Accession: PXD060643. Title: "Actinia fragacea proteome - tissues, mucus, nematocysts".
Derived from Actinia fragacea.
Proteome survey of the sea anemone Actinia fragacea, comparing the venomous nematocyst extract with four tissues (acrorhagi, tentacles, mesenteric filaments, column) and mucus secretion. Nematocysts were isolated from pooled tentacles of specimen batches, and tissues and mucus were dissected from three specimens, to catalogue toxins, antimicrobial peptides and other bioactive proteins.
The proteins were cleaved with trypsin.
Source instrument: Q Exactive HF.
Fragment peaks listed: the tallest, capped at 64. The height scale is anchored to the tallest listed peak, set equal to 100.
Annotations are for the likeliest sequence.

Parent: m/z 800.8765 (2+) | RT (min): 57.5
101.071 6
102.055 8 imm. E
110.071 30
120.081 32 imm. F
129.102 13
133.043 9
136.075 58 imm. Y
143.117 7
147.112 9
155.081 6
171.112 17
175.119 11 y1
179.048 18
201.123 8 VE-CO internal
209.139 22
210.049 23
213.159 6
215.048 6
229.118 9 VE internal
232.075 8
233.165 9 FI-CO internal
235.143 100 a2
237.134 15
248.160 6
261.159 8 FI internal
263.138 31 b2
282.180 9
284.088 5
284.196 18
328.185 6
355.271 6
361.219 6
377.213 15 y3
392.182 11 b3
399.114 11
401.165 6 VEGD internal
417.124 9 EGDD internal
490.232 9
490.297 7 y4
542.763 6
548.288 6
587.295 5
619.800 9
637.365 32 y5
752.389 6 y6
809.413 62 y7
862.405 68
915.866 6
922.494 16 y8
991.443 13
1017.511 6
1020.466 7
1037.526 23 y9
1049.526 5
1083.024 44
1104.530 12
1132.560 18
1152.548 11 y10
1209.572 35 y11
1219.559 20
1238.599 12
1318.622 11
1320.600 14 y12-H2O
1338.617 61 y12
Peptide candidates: {"YVEGDDIGDFITTR": "very high, 99%"}
Modified residues: none; Formula: C70H105N17O26; Calculated monoisotopic mass: 1599.7417 Da; Mass error: -2.0 ppm; Intensity explained: 53%; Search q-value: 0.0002; Source protein: Protocadherin-like protein (LOC116305383, A0A6P8IZC5); Location: 4292-4305; Residues whose order the peaks leave open: Y1-V2
Probable second peptide in the scan: AVLVDLEPGTMDSVR (2+), giving b2 171.112, b3 284.196, y3 361.219, y8 862.405, y9 991.443, y10 1104.530, y11 1219.559, y12 1318.622